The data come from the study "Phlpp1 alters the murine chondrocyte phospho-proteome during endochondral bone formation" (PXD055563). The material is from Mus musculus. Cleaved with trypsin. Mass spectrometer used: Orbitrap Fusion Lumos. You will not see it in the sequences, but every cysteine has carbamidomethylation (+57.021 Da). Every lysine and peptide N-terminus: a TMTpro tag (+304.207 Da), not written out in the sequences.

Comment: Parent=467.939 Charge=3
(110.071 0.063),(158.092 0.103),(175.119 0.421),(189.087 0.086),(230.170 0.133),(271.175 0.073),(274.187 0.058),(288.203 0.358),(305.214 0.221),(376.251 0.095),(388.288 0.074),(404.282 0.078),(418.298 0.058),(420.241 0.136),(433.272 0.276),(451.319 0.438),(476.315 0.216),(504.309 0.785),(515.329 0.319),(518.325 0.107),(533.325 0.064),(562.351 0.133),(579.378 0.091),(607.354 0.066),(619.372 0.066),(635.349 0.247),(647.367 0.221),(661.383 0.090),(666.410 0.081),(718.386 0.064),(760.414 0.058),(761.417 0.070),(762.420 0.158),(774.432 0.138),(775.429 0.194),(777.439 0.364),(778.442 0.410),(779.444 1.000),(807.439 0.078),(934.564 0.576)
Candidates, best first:
#1 AGAMTSQK (0.99)
Mods: only the fixed ones; Formula: C47[13C]14H106N12[15N]4O18S; Calculated mass: 1400.7943 Da; Intensity explained: 33%; Bonds covered: 7 of 7
Explained peaks:
(110.071 0.063) = none,(158.092 0.103) = none,(175.119 0.421) = none,(189.087 0.086) = none,(230.170 0.133) = none,(271.175 0.073) = none,(274.187 0.058) = none,(288.203 0.358) = none,(305.214 0.221) = cleaved tag,(376.251 0.095) = b1,(388.288 0.074) = none,(404.282 0.078) = none,(418.298 0.058) = none,(420.241 0.136) = none,(433.272 0.276) = b2,(451.319 0.438) = y1,(476.315 0.216) = a3,(504.309 0.785) = b3,(515.329 0.319) = none,(518.325 0.107) = none,(533.325 0.064) = none,(562.351 0.133) = y2-NH3,(579.378 0.091) = y2,(607.354 0.066) = a4,(619.372 0.066) = none,(635.349 0.247) = b4,(647.367 0.221) = none,(661.383 0.090) = none,(666.410 0.081) = y3,(718.386 0.064) = b5-H2O,(760.414 0.058) = none,(761.417 0.070) = none,(762.420 0.158) = none,(774.432 0.138) = none,(775.429 0.194) = none,(777.439 0.364) = none,(778.442 0.410) = none,(779.444 1.000) = none,(807.439 0.078) = none,(934.564 0.576) = none